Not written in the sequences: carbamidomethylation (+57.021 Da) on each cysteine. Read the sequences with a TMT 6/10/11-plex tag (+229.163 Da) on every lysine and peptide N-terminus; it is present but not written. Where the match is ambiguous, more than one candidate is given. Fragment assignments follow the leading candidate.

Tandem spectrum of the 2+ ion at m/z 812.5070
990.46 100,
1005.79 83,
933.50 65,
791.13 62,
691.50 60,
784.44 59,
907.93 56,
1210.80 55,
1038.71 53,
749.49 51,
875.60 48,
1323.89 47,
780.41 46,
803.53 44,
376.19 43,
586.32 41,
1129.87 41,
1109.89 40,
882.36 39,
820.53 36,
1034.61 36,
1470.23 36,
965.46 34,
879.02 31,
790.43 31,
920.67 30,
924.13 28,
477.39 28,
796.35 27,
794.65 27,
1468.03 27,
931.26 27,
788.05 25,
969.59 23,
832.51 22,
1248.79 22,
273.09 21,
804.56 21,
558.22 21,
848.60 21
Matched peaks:
376.19 → y(1)
477.39 → y(2)
691.50 → y(4)
804.56 → y(5)
875.60 → y(6)
1038.71 → y(7)
1109.89 → y(8)
1210.80 → y(9)
1323.89 → y(10)
586.32 → b(4)
749.49 → b(5)
820.53 → b(6)
933.50 → b(7)
1034.61 → b(8)
1248.79 → b(10)
803.53 → p-H2O^2
Suggested sequence: AITAYALTLTK
Confidence: 99%
Modifications: only the fixed ones
Precursor mass error: -1.1 ppm
Bond coverage: 10 of 10
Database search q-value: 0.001
Measured neutral mass: 1622.999 Da
Residues whose order the peaks leave open: none

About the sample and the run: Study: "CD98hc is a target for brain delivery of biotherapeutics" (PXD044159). Species of origin: Homo sapiens. Digestion was done with trypsin. Data were collected with CID fragmentation on Orbitrap Fusion. MS2 resolution: low (0.5 m/z tolerance).